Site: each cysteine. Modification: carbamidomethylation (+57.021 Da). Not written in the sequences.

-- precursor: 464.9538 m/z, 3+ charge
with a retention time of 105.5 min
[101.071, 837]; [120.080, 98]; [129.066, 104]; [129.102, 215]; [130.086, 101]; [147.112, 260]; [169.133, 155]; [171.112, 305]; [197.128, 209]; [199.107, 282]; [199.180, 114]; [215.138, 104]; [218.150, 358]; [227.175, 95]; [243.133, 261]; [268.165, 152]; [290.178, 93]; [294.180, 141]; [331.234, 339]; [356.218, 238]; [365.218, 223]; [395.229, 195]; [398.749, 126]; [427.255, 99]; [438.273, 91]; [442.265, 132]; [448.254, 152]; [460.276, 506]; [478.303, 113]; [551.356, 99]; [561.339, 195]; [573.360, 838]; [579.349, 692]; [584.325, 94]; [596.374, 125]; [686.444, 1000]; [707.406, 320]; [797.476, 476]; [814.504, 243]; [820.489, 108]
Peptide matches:
1. TPPVAIQLLELAK 0.99
PTMs: none
Molecular formula: C65H113N15O18
Theoretical neutral mass: 1391.8388 Da
Precursor error: +0.6 ppm
Matched intensity: 94%
Bond coverage: 9 of 12
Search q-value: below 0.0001
From protein: Large ribosomal subunit protein uL11 (rplK, A0A3E4L209)
Residues whose order the peaks leave open: T1-P2, P3-V4, A5-I6
Assigned peaks: y(1) = 147.112 | y(2) = 218.150 | y(3) = 331.234 | y(4) = 460.276 | y(5) = 573.360 | y(6) = 686.444 | y(7) = 814.504 | b(2) = 199.107 | b(4) = 395.229 | b(6) = 579.349 | b(7) = 707.406 | b(8) = 820.489 | y(1)-H2O = 129.102 | y(1)-NH3 = 130.086 | y(4)-H2O = 442.265 | y(7)-NH3 = 797.476 | y(7)-H2O^2 = 398.749 | b(5)-H2O = 448.254 | b(6)-H2O = 561.339 | a(2) = 171.112 | a(3) = 268.165 | a(6) = 551.356 | PV-CO internal = 169.133 | PV internal = 197.128 | LL-CO internal = 199.180 | LE-CO internal = 215.138 | LL internal = 227.175 | LE internal = 243.133 | PPV internal = 294.180 | LLE internal = 356.218 | PPVA internal = 365.218 | LELA internal = 427.255 | PPVAI internal = 478.303 | imm Q = 101.071

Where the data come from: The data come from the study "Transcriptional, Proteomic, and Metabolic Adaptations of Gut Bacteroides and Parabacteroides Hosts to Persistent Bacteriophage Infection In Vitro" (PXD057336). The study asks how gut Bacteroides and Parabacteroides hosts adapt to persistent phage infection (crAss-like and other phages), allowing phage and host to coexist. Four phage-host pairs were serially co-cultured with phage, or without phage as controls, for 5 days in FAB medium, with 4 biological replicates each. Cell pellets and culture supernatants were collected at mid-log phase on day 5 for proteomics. The digest was prepared with trypsin. MS2 spectra: HCD, acquired on Orbitrap Exploris 480.